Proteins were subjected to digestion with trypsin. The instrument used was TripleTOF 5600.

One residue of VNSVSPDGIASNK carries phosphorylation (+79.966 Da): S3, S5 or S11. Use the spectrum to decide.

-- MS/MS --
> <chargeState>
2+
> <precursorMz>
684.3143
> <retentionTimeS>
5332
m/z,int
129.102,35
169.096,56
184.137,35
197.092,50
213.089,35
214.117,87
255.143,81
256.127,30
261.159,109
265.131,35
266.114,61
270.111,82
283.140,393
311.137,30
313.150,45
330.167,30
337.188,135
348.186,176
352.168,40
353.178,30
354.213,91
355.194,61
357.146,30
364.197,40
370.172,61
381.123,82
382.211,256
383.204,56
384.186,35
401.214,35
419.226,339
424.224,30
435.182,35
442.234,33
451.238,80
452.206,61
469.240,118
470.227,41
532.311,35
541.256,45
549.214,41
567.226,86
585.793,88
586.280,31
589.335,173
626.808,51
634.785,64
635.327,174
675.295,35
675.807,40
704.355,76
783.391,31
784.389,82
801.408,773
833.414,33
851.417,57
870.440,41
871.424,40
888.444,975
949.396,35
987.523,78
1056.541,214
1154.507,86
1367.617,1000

A modification at S3 accounts for b3 at 381.123, y9 at 888.444 and y10 at 987.523, whereas one at S5 does not. The observation of y4 at 419.226, y8 at 801.408 and y9 at 888.444 is consistent with S3 and inconsistent with S11. The modification lies on S3, hence VNS(ph)VSPDGIASNK.

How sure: 99%
Peaks accounted for: y1-H2O (129.102) | b2-NH3 (197.092) | internal PD (213.089) | b2 (214.117) | y2 (261.159) | internal PDG (270.111) | b3-H3PO4 (283.140) | y3 (348.186) | b3 (381.123) | b4-H3PO4 (382.211) | y8^2 (401.214) | y4 (419.226) | b5-H3PO4 (469.240) | y5 (532.311) | b5-H2O (549.214) | b5 (567.226) | y12-H3PO4^2 (585.793) | y6 (589.335) | y12^2 (634.785) | precursor-H3PO4^2 (635.327) | precursor-H2O^2 (675.295) | precursor-NH3^2 (675.807) | y7 (704.355) | y8-H2O (783.391) | y8-NH3 (784.389) | y8 (801.408) | b9-H3PO4 (851.417) | y9-H2O (870.440) | y9-NH3 (871.424) | y9 (888.444) | b9 (949.396) | y10 (987.523) | y11-H3PO4 (1056.541) | y11 (1154.507) | precursor (1367.617)